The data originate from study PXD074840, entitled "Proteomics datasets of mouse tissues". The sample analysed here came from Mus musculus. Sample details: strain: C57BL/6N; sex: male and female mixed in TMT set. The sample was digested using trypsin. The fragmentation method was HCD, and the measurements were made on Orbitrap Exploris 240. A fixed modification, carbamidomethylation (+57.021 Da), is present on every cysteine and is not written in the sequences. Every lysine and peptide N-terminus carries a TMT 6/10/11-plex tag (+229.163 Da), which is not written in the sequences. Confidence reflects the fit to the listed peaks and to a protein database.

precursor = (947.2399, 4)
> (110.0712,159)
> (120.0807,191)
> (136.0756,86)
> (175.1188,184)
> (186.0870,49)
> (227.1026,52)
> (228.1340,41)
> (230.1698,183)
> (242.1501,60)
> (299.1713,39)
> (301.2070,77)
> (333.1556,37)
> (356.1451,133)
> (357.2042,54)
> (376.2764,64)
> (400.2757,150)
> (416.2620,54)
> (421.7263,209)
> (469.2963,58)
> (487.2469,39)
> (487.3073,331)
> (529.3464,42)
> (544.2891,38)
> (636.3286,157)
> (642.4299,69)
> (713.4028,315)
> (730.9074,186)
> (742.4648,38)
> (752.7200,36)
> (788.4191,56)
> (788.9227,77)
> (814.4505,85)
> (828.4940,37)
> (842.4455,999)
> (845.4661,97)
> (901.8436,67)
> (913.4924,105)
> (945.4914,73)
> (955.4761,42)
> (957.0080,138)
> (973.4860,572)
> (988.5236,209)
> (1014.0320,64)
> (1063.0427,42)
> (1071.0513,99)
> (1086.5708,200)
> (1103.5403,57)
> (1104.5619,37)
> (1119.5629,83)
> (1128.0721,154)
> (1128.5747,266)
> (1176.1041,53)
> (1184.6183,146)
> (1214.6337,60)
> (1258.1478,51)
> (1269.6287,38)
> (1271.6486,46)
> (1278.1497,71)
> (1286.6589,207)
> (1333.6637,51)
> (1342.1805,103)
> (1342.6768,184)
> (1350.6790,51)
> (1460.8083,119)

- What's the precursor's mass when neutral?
  The expression (m/z − 1.00728) × 4 evaluates to 3784.930 Da.

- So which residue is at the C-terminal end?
  The residue is arginine (R).

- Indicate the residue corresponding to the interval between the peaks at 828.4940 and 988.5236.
  Difference 160.0296, in line with cysteine (C) with carbamidomethylation (residue mass 160.0306).

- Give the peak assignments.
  [(842.4455, "b6"), (973.4860, "b7"), (487.3073, "b3"), (713.4028, "b5"), (1128.5747, "y17^2 iso1"), (988.5236, "y8"), (1286.6589, "y20^2"), (1086.5708, "b8"), (120.0807, "imm(F)"), (730.9074, "y10^2"), (175.1188, "y1"), (230.1698, "cleaved tag"), (110.0712, "imm(H)"), (1128.0721, "y17^2"), (400.2757, "b2"), (1184.6183, "y18^2"), (957.0080, "y14^2"), (356.1451, "internal PEE"), (1460.8083, "y10"), (913.4924, "y13^2"), (1071.0513, "y16^2"), (814.4505, "a6"), (1119.5629, "y17-NH3^2"), (788.9227, "y11^2 iso1"), (301.2070, "b1"), (945.4914, "a7"), (1278.1497, "y20-NH3^2"), (642.4299, "y5"), (1014.0320, "y15^2"), (242.1501, "internal LQ"), (1214.6337, "b9"), (469.2963, "b3-H2O"), (1103.5403, "y9"), (788.4191, "y11^2"), (416.2620, "y3"), (1176.1041, "y18-NH3^2"), (227.1026, "internal PE"), (1258.1478, "y19^2"), (1350.6790, "y21^2"), (186.0870, "internal QG"), (1271.6486, "b10"), (529.3464, "y4"), (955.4761, "b7-H2O"), (228.1340, "internal LN"), (299.1713, "internal LQG"), (828.4940, "y7"), (333.1556, "internal QGF")]

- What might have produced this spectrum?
  AVSPEEMLQGFLNNNSHLDKDCGELILQR (prob. 99%)

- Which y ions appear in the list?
  y1, y3, y4, y5, y7, y8, y9, y10, y11, y13, y14, y15, y16, y17, y18, y19, y20 and y21.